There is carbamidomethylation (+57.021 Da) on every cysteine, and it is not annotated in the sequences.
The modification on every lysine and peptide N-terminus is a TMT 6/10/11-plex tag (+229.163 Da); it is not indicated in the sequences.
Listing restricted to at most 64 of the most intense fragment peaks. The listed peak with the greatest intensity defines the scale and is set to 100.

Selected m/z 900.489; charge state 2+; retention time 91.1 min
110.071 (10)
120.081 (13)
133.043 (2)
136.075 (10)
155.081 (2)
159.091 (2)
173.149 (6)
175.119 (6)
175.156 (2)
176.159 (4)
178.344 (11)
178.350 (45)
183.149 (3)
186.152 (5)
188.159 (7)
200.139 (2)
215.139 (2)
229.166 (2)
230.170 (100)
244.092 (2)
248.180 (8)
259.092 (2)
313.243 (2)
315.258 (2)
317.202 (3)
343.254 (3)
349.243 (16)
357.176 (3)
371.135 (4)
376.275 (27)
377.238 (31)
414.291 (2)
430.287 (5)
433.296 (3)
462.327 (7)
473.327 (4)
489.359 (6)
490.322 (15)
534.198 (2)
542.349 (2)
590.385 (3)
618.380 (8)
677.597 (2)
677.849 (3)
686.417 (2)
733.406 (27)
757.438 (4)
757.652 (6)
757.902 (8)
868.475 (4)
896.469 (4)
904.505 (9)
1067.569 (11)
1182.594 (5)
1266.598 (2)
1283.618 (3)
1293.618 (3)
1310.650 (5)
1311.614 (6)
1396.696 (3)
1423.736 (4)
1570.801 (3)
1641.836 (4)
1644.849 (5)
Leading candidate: FLQDYFD[Dehydrated]GNLK
Reliability: probable, 85%
Competing matches: none of these, outside chance, 15%
Mods: dehydration on D7
Formula: C80[13C]8H128N16[15N]2O22
Matched intensity: 62%
Cleavages seen: 8 of 10
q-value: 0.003
Neutral mass: 1798.963 Da
Assignments: 120.081 = Imm-F, 136.075 = Imm-Y, 230.170 = whole tag, 244.092 = internal-QD, 349.243 = a1, 357.176 = internal-LQD, 376.275 = y1, 377.238 = b1, 462.327 = a2, 489.359 = y2, 490.322 = b2, 590.385 = a3, 618.380 = b3, 733.406 = b4, 757.438 = y5, 868.475 = a5, 896.469 = b5, 904.505 = y6, 1067.569 = y7, 1182.594 = y8, 1283.618 = a9, 1310.650 = y9, 1311.614 = b9, 1423.736 = y10

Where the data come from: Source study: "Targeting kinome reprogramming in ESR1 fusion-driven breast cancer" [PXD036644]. Species in the dataset: Homo sapiens and Mus musculus. Conditions of this sample: material: patient-derived xenograft tumor; clinical group: ER-positive breast cancer; fraction: 04. Protease used: trypsin. MS/MS on LTQ Orbitrap, fragmentation by HCD.